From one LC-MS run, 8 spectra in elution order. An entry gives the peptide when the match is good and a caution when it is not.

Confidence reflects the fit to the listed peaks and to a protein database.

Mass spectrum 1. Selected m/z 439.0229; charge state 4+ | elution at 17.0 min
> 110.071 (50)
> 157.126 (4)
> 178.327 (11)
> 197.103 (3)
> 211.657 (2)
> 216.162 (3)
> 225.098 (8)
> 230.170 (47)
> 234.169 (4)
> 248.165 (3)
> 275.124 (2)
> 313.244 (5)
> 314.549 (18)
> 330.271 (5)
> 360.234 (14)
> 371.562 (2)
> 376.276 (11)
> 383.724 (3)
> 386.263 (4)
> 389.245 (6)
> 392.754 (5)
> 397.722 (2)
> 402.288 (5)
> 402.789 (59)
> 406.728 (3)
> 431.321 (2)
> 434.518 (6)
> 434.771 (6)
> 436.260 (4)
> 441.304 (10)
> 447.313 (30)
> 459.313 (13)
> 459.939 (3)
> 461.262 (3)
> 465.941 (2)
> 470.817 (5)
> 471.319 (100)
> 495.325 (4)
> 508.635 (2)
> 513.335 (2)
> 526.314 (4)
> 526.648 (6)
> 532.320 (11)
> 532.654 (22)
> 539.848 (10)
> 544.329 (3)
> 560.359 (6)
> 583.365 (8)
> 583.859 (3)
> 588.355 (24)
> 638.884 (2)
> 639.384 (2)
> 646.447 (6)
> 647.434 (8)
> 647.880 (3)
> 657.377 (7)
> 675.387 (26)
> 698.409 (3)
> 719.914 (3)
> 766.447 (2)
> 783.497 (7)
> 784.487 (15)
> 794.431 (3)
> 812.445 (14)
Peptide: K[TMT6plex]TESHHK[TMT6plex]AK[TMT6plex]
Confidence: 85%
Other candidates: [TMT6plex]-KTESHHK[TMT6plex]AK[TMT6plex] 10%
The site of the modification is ambiguous.
Mass error: +0.6 ppm; Bond coverage: 8 of 8; Precursor neutral mass: 1752.062 Da
Assigned peaks, assuming the first: y1 +K[TMT6plex] 376.276 | y2 +A 447.313 | y3^2 +K[TMT6plex] 402.789 | y4^2 +H 471.319 | y4^3 314.549 | y5^2 +H 539.848 | y5^3 360.234 | y6^2 +S 583.365 | y6^3 389.245 | y7^2 +E 647.880 | y8^2 +T 698.409 | y8^3 465.941 | b2 +K[TMT6plex]T 459.313 | b3 +E 588.355 | b4 +S 675.387 | b5 +H 812.445 | b5^2 406.728 | b7^3 +HK[TMT6plex] 436.260 | b8^3 +A 459.939 | y7-18^2 638.884 | b2-18 441.304 | b4-18 657.377 | b5-18 794.431 | b5-18^2 397.722 | a1 330.271 | a2 431.321 | a3 560.359 | p-18^4 434.518 | p-17^4 434.771 | internal SH-28 197.103 | internal SH 225.098 | internal HH 275.124 | internal HK[TMT6plex] 495.325 | immonium H 110.071 | tag ion 230.170 | y7-18^2 13C 639.384

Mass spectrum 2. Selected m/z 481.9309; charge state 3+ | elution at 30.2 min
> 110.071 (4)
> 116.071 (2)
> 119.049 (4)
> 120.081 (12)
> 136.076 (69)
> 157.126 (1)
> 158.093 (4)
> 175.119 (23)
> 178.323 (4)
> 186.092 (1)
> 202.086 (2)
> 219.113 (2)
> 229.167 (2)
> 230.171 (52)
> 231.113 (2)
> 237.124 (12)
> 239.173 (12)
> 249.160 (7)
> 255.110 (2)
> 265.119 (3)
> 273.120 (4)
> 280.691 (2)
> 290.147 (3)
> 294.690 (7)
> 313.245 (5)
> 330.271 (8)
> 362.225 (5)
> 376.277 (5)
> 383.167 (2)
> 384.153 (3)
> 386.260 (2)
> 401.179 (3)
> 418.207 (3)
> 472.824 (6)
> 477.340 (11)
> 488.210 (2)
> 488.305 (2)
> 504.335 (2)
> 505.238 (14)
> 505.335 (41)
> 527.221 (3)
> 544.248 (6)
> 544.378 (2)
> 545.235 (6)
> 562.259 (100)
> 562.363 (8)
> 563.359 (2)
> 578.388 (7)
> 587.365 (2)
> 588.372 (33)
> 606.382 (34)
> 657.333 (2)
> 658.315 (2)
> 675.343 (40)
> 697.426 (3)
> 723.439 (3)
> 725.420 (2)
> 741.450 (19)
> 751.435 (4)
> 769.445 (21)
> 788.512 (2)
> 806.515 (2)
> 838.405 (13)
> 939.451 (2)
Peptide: K[TMT6plex]FTYLGSQDR
Confidence: 95%
Mass error: -0.8 ppm; Bond coverage: 8 of 9; Organism: Homo sapiens; Precursor neutral mass: 1442.771 Da
Assigned peaks: y1 +R 175.119 | y2 +D 290.147 | y3 +Q 418.207 | y4 +S 505.238 | y5 +G 562.259 | y6 +L 675.343 | y7 +Y 838.405 | y8 +T 939.451 | b2 +K[TMT6plex]F 505.335 | b3 +T 606.382 | b4 +Y 769.445 | y1-17 158.093 | y2-17 273.120 | y3-17 401.179 | y4-17 488.210 | y5-18 544.248 | y5-17 545.235 | y6-18 657.333 | y6-17 658.315 | b2-17 488.305 | b3-18 588.372 | b3-18^2 294.690 | b4-18 751.435 | a1 330.271 | a2 477.340 | a3 578.388 | a4 741.450 | internal TY-28 237.124 | internal TY 265.119 | immonium F 120.081 | immonium Y 136.076 | tag ion 230.171

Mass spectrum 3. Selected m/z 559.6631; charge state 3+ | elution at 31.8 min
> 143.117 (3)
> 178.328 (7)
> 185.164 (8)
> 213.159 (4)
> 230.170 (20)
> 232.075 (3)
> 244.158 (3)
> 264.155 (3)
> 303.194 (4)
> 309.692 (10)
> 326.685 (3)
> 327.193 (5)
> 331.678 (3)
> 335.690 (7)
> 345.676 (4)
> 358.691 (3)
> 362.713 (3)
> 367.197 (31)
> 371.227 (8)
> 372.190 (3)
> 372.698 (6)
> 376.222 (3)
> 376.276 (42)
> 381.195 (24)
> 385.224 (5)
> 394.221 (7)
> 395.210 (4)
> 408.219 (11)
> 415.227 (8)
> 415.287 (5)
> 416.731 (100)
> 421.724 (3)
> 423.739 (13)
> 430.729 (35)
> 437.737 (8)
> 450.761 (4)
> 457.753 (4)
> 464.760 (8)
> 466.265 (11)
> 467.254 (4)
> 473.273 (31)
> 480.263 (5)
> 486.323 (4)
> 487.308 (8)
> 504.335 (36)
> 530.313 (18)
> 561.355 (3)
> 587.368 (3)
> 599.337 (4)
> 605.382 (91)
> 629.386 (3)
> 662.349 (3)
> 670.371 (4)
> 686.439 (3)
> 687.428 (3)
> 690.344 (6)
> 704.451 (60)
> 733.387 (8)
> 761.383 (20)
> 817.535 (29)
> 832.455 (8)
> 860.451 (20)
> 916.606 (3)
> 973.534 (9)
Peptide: GK[TMT6plex]DC[Carbamidomethyl]AVIVTQK[TMT6plex]
Confidence: 99%
Mass error: -1.3 ppm; Bond coverage: 9 of 10; Organism: Homo sapiens; Precursor neutral mass: 1675.967 Da
Assigned peaks: y1 +K[TMT6plex] 376.276 | y2 +Q 504.335 | y3 +T 605.382 | y3^2 303.194 | y4 +V 704.451 | y5 +I 817.535 | y6 +V 916.606 | b2 +GK[TMT6plex] 415.287 | b3 +D 530.313 | b4 +C[Carbamidomethyl] 690.344 | b4^2 345.676 | b5 +A 761.383 | b5^2 381.195 | b6 +V 860.451 | b6^2 430.729 | b7 +I 973.534 | y2-18 486.323 | y2-17 487.308 | y2-17^2 244.158 | y3-18 587.368 | y4-18 686.439 | y4-17 687.428 | b5-18^2 372.190 | b6-18^2 421.724 | a4 662.349 | a5 733.387 | a6 832.455 | internal VI-28 185.164 | internal VI 213.159 | internal C[Carbamidomethyl]A 232.075 | tag ion 230.170

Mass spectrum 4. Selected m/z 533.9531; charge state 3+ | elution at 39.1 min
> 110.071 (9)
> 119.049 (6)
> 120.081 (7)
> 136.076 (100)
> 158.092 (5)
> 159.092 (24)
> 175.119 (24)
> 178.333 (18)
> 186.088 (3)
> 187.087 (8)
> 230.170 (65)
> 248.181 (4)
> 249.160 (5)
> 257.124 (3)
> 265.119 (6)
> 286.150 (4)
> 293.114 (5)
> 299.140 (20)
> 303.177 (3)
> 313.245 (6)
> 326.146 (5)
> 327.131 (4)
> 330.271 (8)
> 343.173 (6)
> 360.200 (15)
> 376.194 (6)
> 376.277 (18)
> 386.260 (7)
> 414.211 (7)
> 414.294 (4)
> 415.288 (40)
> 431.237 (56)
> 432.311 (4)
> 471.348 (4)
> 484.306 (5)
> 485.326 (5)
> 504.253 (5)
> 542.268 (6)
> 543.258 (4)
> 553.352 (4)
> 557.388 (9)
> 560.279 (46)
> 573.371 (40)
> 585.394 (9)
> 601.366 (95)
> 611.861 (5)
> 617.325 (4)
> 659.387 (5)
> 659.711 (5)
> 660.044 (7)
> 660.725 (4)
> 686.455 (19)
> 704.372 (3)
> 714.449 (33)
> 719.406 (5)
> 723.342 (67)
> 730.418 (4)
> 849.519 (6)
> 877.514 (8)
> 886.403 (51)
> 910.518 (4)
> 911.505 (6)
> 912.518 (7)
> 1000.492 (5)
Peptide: K[TMT6plex]GWLYYEAGQR
Confidence: 98%
Mass error: -2.1 ppm; Bond coverage: 9 of 10; Organism: Homo sapiens; Precursor neutral mass: 1598.837 Da
Assigned peaks: y1 +R 175.119 | y2 +Q 303.177 | y3 +G 360.200 | y4 +A 431.237 | y5 +E 560.279 | y6 +Y 723.342 | y7 +Y 886.403 | b2 +K[TMT6plex]G 415.288 | b3 +W 601.366 | b4 +L 714.449 | b5 +Y 877.514 | y1-17 158.092 | y2-17 286.150 | y3-17 343.173 | y4-17 414.211 | y5-18 542.268 | b10-18^2 704.372 | a1 330.271 | a3 573.371 | a4 686.455 | a5 849.519 | internal GQ 186.088 | internal AGQ 257.124 | internal YE-28 265.119 | internal YE 293.114 | immonium Y 136.076 | immonium W 159.092 | tag ion 230.170

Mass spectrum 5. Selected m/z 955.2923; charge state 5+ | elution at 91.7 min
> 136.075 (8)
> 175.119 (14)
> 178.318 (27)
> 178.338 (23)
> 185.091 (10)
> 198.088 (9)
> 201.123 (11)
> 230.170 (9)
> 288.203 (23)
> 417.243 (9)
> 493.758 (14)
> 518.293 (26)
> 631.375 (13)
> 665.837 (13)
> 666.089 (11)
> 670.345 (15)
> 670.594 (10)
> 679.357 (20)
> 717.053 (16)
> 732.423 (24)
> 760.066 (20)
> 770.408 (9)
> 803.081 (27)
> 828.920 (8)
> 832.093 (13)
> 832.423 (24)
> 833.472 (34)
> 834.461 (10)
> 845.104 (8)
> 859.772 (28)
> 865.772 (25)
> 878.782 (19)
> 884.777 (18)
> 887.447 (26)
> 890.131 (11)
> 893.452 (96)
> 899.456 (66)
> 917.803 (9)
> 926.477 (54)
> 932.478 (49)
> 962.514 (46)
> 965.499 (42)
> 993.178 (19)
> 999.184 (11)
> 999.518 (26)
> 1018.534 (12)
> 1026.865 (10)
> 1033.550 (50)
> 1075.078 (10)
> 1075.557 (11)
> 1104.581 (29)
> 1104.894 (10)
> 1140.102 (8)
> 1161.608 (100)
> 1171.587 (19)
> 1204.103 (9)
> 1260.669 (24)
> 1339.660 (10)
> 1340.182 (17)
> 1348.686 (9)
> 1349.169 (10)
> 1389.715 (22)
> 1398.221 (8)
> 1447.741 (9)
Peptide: [TMT6plex]-NREELDK[TMT6plex]YWSQQIEESTTVVTTQSAEVGAAETTLTELR with an M+1 precursor
Confidence: 99%
Bond coverage: 25 of 37; Organism: Homo sapiens; Precursor neutral mass: 4771.425 Da (M+1 peak)
Assigned peaks: y1 +R 175.119 | y2 +L 288.203 | y3 +E 417.243 | y4 +T 518.293 | y5 +L 631.375 | y6 +T 732.423 | y7 +T 833.472 | y8 +E 962.514 | y9 +A 1033.550 | y10 +A 1104.581 | y11 +G 1161.608 | y12 +V 1260.669 | y13 +E 1389.715 | b6^2 493.758 | b12^2 1018.534 | b12^3 679.357 | b13^2 +I 1075.078 | b13^3 717.053 | b14^3 +E 760.066 | b15^3 +E 803.081 | b16^3 +S 832.093 | b17^3 +T 865.772 | b18^2 +T 1348.686 | b18^3 899.456 | b19^2 +V 1398.221 | b19^3 932.478 | b20^2 +V 1447.741 | b20^3 965.499 | b21^3 +T 999.184 | b23^3 +TQ 1075.557 | internal TV 201.123 | immonium Y 136.075 | tag ion 230.170 | b16^3 13C 832.423 | b21^3 13C 999.518

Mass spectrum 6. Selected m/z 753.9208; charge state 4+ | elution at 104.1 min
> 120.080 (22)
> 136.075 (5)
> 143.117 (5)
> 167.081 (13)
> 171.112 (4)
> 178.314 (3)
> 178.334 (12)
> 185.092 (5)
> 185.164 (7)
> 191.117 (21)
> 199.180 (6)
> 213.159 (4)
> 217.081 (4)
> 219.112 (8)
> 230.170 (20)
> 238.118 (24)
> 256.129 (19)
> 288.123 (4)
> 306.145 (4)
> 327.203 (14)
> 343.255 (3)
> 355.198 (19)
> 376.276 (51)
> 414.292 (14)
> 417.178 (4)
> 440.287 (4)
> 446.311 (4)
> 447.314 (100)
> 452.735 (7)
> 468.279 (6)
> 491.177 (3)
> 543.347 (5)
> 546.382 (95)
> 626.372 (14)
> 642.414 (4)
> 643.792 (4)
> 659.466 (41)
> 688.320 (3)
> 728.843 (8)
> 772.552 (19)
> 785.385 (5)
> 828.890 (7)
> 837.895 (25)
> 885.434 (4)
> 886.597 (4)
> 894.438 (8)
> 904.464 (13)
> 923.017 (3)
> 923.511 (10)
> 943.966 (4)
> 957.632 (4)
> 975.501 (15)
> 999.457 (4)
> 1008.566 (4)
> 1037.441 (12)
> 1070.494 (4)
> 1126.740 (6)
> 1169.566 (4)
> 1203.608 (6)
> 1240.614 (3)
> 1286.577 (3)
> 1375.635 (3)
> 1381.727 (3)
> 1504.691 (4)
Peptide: AFSEADMERPLQELGLVPSAVLIVAK[TMT6plex]
Confidence: 99%
Mass error: -0.9 ppm; Bond coverage: 13 of 25; Organism: Homo sapiens; Precursor neutral mass: 3011.654 Da
Assigned peaks: y1 +K[TMT6plex] 376.276 | y2 +A 447.314 | y3 +V 546.382 | y4 +I 659.466 | y5 +L 772.552 | y9 1126.740 | b2 +AF 219.112 | b3 +S 306.145 | b9 1037.441 | b12 +PLQ 1375.635 | b12^2 688.320 | b13 +E 1504.691 | b15^2 +LG 837.895 | b16^2 +L 894.438 | b17^2 +V 943.966 | b4-18 417.178 | b15-18^2 828.890 | b16-18^2 885.434 | a2 191.117 | internal LG-28 143.117 | internal PS-18 167.081 | internal LG 171.112 | internal PS 185.092 | internal LV-28 185.164 | internal LV 213.159 | internal SE 217.081 | internal PSA-18 238.118 | internal PSA 256.129 | internal VPSA 355.198 | internal PSAVL 468.279 | immonium F 120.080 | tag ion 230.170

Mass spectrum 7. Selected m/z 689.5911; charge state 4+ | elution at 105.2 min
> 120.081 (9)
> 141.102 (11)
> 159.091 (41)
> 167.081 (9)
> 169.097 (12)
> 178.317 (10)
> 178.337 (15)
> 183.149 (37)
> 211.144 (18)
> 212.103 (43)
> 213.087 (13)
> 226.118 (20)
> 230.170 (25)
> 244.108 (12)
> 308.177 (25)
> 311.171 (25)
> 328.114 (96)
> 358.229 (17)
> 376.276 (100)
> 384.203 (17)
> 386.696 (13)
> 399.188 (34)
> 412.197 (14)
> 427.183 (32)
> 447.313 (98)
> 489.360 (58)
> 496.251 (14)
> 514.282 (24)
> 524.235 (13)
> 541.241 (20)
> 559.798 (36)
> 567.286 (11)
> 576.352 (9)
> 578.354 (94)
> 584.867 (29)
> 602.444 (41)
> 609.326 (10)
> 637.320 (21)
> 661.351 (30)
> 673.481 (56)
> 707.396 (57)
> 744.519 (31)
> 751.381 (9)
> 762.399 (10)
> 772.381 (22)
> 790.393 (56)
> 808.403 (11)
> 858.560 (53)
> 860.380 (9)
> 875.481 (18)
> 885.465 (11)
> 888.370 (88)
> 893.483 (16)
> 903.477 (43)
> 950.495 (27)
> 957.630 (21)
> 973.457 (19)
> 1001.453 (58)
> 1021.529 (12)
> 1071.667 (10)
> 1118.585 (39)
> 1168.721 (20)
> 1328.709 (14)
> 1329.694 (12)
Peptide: [TMT6plex]-QS[Phospho]SFEIPDDVPLPAGWEMAK[TMT6plex]
Confidence: 55%
Other candidates: [TMT6plex]-QSS[Phospho]FEIPDDVPLPAGWEMAK[TMT6plex] 45%
The site of the modification is ambiguous.
Organism: Homo sapiens; Precursor neutral mass: 2754.335 Da
Assigned peaks, assuming the first: y1 +K[TMT6plex] 376.276 | y2 +A 447.313 | y3 +M 578.354 | y4 +E 707.396 | y5 +W 893.483 | y6 +G 950.495 | y7 +A 1021.529 | y8 +P 1118.585 | y8^2 559.798 | b1 +[TMT6plex]-Q 358.229 | b5 888.370 | b6 +I 1001.453 | b3-98 514.282 | b4-98 661.351 | b5-98 790.393 | b6-98 903.477 | a5 860.380 | a6 973.457 | internal PA-28 141.102 | internal PA 169.097 | internal IP-28 183.149 | internal IP 211.144 | internal PD 213.087 | internal PAG 226.118 | internal GW 244.108 | internal PDD 328.114 | internal PAGW 412.197 | internal PDDV 427.183 | internal PDDVP 524.235 | internal PAGWE 541.241 | internal PDDVPL 637.320 | immonium F 120.081 | immonium W 159.091 | tag ion 230.170

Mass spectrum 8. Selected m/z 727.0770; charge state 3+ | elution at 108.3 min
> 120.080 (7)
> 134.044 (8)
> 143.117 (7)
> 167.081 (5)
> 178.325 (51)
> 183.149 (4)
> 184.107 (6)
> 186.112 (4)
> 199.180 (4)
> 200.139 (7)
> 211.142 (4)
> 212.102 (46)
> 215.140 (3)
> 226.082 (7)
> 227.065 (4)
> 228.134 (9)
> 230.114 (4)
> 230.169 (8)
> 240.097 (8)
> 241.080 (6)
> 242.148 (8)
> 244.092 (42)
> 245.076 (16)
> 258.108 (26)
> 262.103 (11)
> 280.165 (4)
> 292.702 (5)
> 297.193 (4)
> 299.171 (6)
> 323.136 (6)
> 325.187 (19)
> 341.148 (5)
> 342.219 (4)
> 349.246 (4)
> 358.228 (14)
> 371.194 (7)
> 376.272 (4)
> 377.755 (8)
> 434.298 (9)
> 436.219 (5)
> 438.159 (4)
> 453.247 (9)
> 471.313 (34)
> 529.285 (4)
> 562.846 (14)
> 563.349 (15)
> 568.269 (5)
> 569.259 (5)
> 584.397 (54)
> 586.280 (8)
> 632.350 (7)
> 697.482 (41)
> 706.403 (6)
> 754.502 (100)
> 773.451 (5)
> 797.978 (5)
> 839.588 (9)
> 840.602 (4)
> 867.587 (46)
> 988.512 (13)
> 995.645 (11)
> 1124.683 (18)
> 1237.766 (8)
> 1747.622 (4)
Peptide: [TMT6plex]-QILLGIQELLNEPNIQD
Confidence: 99%
Mass error: -0.3 ppm; Bond coverage: 12 of 16; Organism: Homo sapiens; Precursor neutral mass: 2178.209 Da
Assigned peaks: y1 +D 134.044 | y2 +Q 262.103 | y5 +PNI 586.280 | b1 +[TMT6plex]-Q 358.228 | b2 +I 471.313 | b3 +L 584.397 | b4 +L 697.482 | b5 +G 754.502 | b6 +I 867.587 | b7 +Q 995.645 | b8 +E 1124.683 | b9 +L 1237.766 | y2-18 244.092 | y2-17 245.076 | y5-18 568.269 | y5-17 569.259 | a6 839.588 | internal PN-28 184.107 | internal LN-28 200.139 | internal PN 212.102 | internal LN 228.134 | internal QE-28 230.114 | internal QE-18 240.097 | internal IQ 242.148 | internal QE 258.108 | internal GIQ 299.171 | internal NEP-18 323.136 | internal PNI 325.187 | internal NEP 341.148 | internal IQE 371.194 | internal PNIQ 453.247 | tag ion 230.169

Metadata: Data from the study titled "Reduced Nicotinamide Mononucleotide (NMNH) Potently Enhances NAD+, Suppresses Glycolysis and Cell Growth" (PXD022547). The sample material stems from Homo sapiens. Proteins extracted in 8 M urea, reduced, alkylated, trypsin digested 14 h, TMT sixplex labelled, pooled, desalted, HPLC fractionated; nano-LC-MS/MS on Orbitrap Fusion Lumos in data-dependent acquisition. Sample conditions: material: cultured cells. Proteins were cut into peptides with trypsin. Acquisition details: instrument Orbitrap Fusion Lumos, fragmentation HCD.